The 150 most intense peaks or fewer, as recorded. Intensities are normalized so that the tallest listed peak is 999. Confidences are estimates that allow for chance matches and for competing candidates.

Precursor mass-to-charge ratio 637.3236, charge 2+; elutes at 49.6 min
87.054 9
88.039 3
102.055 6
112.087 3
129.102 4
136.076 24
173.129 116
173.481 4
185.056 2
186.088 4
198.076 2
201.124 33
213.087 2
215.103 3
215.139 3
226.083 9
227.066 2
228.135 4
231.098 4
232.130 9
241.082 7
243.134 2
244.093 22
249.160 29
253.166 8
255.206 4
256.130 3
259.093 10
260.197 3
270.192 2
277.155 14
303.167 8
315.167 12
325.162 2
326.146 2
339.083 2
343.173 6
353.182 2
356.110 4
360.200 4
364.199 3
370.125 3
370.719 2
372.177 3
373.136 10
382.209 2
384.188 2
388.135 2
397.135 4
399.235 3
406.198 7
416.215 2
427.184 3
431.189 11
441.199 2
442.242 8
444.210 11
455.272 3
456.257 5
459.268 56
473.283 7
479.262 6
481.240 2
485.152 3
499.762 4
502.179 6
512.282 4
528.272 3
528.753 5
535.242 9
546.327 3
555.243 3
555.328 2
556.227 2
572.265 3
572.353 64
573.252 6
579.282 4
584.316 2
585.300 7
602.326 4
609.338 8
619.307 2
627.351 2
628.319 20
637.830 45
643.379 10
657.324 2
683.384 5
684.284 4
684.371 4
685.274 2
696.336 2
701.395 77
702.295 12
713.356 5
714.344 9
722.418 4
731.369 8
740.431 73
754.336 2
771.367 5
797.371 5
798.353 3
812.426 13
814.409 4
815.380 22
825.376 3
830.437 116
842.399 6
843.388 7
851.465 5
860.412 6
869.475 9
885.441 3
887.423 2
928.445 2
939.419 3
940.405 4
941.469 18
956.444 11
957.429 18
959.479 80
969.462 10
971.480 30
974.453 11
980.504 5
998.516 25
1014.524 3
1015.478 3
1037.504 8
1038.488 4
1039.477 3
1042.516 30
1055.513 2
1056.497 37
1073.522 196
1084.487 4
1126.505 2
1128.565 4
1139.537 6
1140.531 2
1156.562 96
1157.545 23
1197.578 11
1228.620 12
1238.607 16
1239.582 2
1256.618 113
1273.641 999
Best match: SLNEEEIRANV [0.99]
Modifications: none; Formula: C52H88N16O21; Precursor mass error: +1.3 ppm; Backbone bonds with an ion: 9 of 10; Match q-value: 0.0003
Annotated peaks:
- 1273.641: p+
- 1073.522: y9+
- 830.437: y7+
- 173.129: a2+
- 1156.562: b10+
- 959.479: y8+
- 701.395: y6+
- 572.353: y5+
- 459.268: y4+
- 1056.497: y9-NH3+
- 201.124: b2+
- 1042.516: b9+
- 971.480: b8+
- 815.380: b7+
- 244.093: internal NE
- 628.319: p-H2O++
- 941.469: y8-H2O+
- 812.426: y7-H2O+
- 702.295: b6+
- 315.167: b3+
- 444.210: b4+
- 259.093: internal EE
- 373.136: internal NEE
- 226.083: internal NE-H2O
- 232.130: y2+
- 442.242: y4-NH3+
- 303.167: y3+
- 241.082: internal EE-H2O
- 585.300: y10-NH3++
- 573.252: b5+
- 502.179: internal NEEE
- 102.055: imm E
- 1139.537: b10-NH3+
- 797.371: b7-H2O+
- 528.753: y9-NH3++
- 683.384: y6-H2O+
- 231.098: internal EE-CO
- 684.284: b6-H2O+
- 1128.565: a10+
- 228.135: internal LN
- 186.088: internal AN
- 684.371: y6-NH3+
- 555.243: b5-H2O+
- 215.139: internal EI-CO
- 399.235: internal EIR
- 370.125: internal EEE-H2O
- 372.177: internal EEI
- 427.184: b4-NH3+
- 215.103: y2-NH3+
- 798.353: b7-NH3+
- 1014.524: a9+
- 112.087: imm R-NH3
- 455.272: internal IRAN
- 555.328: y5-NH3+
- 243.134: internal EI
- 416.215: a4+
- 1055.513: y9-H2O+
- 556.227: b5-NH3+
- 388.135: internal EEE
- 1140.531: b10-NH3+ isotope
- 270.192: internal IR
- 685.274: b6-NH3+
Likely co-fragmented peptide: YLEEPPGTQKL [z=2] - y2+ 260.197, b2+ 277.155, b3+ 406.198, b4+ 535.242, y5+ 546.327, y6+ 643.379, y7+ 740.431, y8+ 869.475, y9+ 998.516, b9+ 1015.478

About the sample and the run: Sample organism: Homo sapiens. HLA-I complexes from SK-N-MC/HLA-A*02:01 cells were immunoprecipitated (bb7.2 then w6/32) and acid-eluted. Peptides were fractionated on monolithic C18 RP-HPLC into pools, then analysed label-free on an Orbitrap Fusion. The sample: run type: fraction series; strain: SK-N-MC expressing HLA-A*02:01; material: cells; health: Ewing sarcoma; treatment: untreated; extract: HLA class I peptides (bb7.2 immunoprecipitation); fraction: 6. Peptides analyzed as is, no protease digest. Mass spectrometer: Orbitrap Fusion.